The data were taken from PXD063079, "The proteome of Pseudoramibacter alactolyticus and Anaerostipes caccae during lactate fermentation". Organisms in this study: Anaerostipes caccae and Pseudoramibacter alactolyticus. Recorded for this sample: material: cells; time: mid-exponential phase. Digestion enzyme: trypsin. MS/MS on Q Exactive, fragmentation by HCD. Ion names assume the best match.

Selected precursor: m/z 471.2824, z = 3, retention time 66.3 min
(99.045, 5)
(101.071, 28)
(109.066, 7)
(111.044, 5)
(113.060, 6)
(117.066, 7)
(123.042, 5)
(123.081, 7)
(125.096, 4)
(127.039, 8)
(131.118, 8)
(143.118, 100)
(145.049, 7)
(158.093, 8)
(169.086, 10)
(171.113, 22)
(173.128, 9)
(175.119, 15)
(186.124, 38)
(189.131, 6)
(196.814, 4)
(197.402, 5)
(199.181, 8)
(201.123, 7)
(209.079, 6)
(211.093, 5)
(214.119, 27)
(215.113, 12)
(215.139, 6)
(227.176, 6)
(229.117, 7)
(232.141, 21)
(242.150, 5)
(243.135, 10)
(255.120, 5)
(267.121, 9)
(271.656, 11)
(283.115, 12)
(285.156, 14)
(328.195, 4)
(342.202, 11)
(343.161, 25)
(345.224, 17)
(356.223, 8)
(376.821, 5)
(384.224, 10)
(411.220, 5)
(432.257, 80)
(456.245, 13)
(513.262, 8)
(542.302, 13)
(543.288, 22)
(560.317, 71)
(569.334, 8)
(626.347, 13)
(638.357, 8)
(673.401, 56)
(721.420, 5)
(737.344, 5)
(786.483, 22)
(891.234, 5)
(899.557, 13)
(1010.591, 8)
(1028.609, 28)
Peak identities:
* 175.119 = y(1) +R
* 232.141 = y(2) +G
* 345.224 = y(3) +I
* 432.257 = y(4) +S
* 560.317 = y(5) +Q
* 673.401 = y(6) +L
* 786.483 = y(7) +I
* 899.557 = y(8) +L
* 1028.609 = y(9) +E
* 171.113 = b(2) +GI
* 285.156 = b(3) +N
* 384.224 = b(4) +V
* 513.262 = b(5) +E
* 626.347 = b(6) +L
* 158.093 = y(1)-NH3
* 215.113 = y(2)-NH3
* 328.195 = y(3)-NH3
* 542.302 = y(5)-H2O
* 543.288 = y(5)-NH3
* 271.656 = y(5)-H2O++
* 1010.591 = y(9)-H2O
* 721.420 = b(7)-H2O
* 143.118 = a(2)
* 173.128 = internal SI-CO
* 186.124 = internal NV-CO
* 199.181 = internal LI-CO
* 201.123 = internal SI
* 214.119 = internal NV
* 215.139 = internal EL-CO
* 227.176 = internal LI
* 229.117 = internal VE
* 242.150 = internal LQ
* 243.135 = internal EL
* 342.202 = internal VEL
* 343.161 = internal NVE
* 456.245 = internal INVE
* 101.071 = imm. Q
First choice: GINVELILQSIGR
Conf.: 99%
Molecular formula: C62H110N18O19
Precursor mass error: +4.2 ppm
Share of listed intensity explained: 82%
Backbone bonds with an ion: 11 of 12
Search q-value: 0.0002
Protein: aspartate kinase (ANACAC_01356, B0MCR4)
Protein's organism: Anaerostipes caccae